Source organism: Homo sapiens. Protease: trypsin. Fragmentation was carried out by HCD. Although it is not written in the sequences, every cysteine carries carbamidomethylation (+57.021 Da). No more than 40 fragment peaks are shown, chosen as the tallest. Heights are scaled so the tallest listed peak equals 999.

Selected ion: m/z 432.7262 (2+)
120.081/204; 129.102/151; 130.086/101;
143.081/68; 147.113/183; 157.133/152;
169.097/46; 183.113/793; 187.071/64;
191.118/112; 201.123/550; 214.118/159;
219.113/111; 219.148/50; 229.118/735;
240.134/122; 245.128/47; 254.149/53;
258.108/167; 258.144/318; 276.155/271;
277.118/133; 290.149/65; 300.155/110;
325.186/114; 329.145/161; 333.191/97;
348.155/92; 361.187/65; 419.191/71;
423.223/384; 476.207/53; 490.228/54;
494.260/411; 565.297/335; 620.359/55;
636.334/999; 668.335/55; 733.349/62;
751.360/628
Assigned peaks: 120.081 immonium F, 129.102 y1-18, 130.086 y1-17, 143.081 internal AA, 147.113 y1, 187.071 internal DA, 191.118 internal AF-28, 201.123 a2, 214.118 internal AAA, 219.113 internal AF, 229.118 b2, 258.108 internal DAA, 258.144 y2-18, 276.155 y2, 277.118 internal FQ(+0.98), 290.149 internal AAF, 300.155 b3, 329.145 internal DAAA, 348.155 internal AFQ(+0.98), 361.187 internal AAAF, 419.191 internal AAFQ(+0.98), 423.223 y3, 494.260 y4, 565.297 y5, 636.334 y6, 733.349 y7-18, 751.360 y7
Match: LDAAAFQ(+0.98)K
Probability: 99%
Close rivals: n/a
Mods: deamidation on Q7
Calculated mass: 863.4389 Da
Error: -1.2 ppm
Share of listed intensity explained: 80%
Taxon: Homo sapiens
Measured neutral mass: 863.438 Da
Stretches of unproven order: none